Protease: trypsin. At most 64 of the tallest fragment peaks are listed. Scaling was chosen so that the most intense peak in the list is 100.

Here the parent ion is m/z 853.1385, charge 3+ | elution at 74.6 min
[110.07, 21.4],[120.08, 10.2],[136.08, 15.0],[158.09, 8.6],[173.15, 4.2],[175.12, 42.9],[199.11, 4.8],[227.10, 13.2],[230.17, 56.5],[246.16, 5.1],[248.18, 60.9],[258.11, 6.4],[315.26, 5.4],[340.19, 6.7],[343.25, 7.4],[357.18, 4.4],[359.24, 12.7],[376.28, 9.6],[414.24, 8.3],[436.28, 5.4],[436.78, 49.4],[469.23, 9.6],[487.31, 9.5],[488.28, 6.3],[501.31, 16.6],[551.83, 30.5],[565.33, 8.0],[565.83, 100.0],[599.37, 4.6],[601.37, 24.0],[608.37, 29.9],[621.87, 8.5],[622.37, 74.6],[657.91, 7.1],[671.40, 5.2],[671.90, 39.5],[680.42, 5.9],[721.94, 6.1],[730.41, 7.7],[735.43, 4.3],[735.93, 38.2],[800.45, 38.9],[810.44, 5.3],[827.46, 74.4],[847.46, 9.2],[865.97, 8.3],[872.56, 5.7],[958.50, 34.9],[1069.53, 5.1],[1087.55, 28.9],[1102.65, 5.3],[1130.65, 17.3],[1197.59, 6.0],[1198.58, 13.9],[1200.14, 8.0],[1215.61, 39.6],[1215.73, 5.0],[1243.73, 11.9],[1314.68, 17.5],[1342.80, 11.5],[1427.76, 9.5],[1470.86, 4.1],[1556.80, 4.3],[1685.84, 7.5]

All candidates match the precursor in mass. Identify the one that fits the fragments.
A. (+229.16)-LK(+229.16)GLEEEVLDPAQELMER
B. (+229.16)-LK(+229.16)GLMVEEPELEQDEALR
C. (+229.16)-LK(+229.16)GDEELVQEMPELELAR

(+229.16)-LK(+229.16)GDEELVQEMPELELAR, choice C. Matched b and y ions per candidate: 2 for A, 4 for B and 29 for C.

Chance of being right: 0.99
Fragment ions:
158.09  y1-NH3
175.12  y1
199.11  int(PE-CO)
227.10  int(PE)
230.17  whole tag
246.16  y2
258.11  int(QE)
315.26  a1
340.19  int(PEL)
343.25  b1
357.18  int(VQE)
359.24  y3
414.24  y7++
436.78  b4++
469.23  int(PELE)
488.28  y4
501.31  b5++
565.83  b6++
601.37  y5
622.37  b7++
671.90  b8++
730.41  y6
735.93  b9++
800.45  b10++
810.44  y7-NH3
827.46  y7
847.46  precursor-NH3+++
865.97  b11++
872.56  b4
958.50  y8
1069.53  y9-H2O
1087.55  y9
1102.65  a6
1130.65  b6
1197.59  y10-H2O
1198.58  y10-NH3
1215.61  y10
1215.73  a7
1243.73  b7
1314.68  y11
1342.80  b8
1427.76  y12
1470.86  b9
1556.80  y13
1685.84  y14